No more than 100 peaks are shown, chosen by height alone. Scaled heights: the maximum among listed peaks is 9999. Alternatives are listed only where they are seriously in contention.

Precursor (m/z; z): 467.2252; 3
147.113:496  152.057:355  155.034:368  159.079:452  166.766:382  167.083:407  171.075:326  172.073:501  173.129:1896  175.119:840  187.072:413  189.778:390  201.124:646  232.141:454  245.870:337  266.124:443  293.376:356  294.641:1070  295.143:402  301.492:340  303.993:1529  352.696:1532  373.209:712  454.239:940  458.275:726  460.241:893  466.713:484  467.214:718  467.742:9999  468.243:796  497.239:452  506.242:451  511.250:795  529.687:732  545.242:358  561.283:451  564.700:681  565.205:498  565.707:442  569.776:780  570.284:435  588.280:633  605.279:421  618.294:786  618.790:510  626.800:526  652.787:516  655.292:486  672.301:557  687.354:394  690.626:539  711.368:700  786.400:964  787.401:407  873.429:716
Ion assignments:
y1: 147.113
y3: 373.209
y4: 460.241
y7: 786.400
y8: 873.429
y11(2+): 569.776
y12(2+): 626.800
y9-NH3(2+): 497.239
int(GAH): 266.124
int(PTQSP): 511.250
y11(2+) 13C: 570.284
y7 13C: 787.401
Assignment: FNGAHSPTQSPEK
Conf.: very high, 99%
Chemical formula: C60H90N18O21
Monoisotopic mass: 1398.6528 Da
Error: +0.7 ppm
Intensity explained: 18%
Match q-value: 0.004
Stretches of unproven order: G3-H5, P7-Q9, P11-E12

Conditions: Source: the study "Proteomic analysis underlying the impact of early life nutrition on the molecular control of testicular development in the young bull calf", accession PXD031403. The sample derives from Bos taurus. Digestion of the proteins employed trypsin. Data were collected with HCD fragmentation on Q Exactive.